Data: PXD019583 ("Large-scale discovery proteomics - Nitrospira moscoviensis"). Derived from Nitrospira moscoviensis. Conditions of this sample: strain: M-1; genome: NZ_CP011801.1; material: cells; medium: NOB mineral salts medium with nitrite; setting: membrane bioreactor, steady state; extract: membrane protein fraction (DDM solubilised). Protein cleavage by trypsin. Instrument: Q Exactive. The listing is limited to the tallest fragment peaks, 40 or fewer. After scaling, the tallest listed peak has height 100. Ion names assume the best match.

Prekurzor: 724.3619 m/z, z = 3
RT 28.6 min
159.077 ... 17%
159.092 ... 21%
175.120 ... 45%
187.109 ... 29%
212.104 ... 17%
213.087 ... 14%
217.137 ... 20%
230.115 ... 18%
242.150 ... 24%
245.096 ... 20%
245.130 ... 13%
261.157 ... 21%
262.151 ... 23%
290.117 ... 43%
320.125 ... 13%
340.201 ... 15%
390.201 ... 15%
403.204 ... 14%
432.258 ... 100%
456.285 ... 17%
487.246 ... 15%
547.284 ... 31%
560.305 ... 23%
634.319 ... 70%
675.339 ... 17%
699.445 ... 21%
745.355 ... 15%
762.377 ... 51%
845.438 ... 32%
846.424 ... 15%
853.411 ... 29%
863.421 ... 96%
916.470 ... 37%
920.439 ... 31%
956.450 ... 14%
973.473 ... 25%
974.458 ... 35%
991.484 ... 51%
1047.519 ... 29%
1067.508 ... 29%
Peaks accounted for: 175.120: y1; 187.109: a2; 212.104: internal-QT-H2O; 230.115: internal-QT; 242.150: internal-IQ; 262.151: y2; 320.125: internal-DGF; 432.258: y4; 456.285: b4; 487.246: y9-H2O++; 547.284: y5; 634.319: y6; 745.355: y7-NH3; 762.377: y7; 863.421: b7; 920.439: b8; 973.473: y9-H2O; 974.458: y9-NH3; 991.484: y9; 1067.508: b9
Match: DVKLYEDGFIQTQSDGLSR
P(correct): 99%
Chemical formula: C94H147N25O34
Calculated mass: 2170.0542 Da
Explained intensity: 63%
Cleavages seen: 11 of 18
From protein: Putative TonB-dependent receptor (NITMOv2_0554, A0A0K2G7T3)
Position in protein: 194-212
Neutral mass: 2170.064 Da
Order not fixed by the main ion series: D1-L4, Y5-D7, Q11-T12, G16-L17